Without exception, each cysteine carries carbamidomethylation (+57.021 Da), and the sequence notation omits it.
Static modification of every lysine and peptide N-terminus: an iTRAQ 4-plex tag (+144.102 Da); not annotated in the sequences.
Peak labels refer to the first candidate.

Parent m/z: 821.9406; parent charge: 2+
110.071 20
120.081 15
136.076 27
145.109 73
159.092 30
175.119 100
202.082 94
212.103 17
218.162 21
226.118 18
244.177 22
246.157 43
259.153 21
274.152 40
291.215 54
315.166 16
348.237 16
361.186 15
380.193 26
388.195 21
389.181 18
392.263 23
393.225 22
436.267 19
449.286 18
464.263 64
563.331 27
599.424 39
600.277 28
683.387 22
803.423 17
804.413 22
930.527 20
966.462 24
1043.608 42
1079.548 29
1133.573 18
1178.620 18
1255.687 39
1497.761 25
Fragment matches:
145.109 cleaved tag
175.119 y1
246.157 a1
274.152 b1
388.195 b2
599.424 y5
600.277 b4
930.527 y8
1043.608 y9
1255.687 y11
Best match: ENPDLSEDVVLIR
Confidence in the match: confident
Other possibilities: none
Calculated monoisotopic mass: 1641.8696 Da; Precursor mass error: -1.8 ppm; Explained intensity: 36%; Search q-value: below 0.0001

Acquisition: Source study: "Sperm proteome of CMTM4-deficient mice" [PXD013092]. The analysed material came from Mus musculus. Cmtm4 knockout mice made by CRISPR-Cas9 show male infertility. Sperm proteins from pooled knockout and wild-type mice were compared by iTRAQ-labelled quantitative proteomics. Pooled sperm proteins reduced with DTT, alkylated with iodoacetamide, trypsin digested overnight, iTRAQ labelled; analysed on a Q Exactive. Recorded for this sample: material: sperm; itraq mix: Cmtm4 knockout and wild type. Protease for the digest: trypsin. Analysis was carried out on Q Exactive.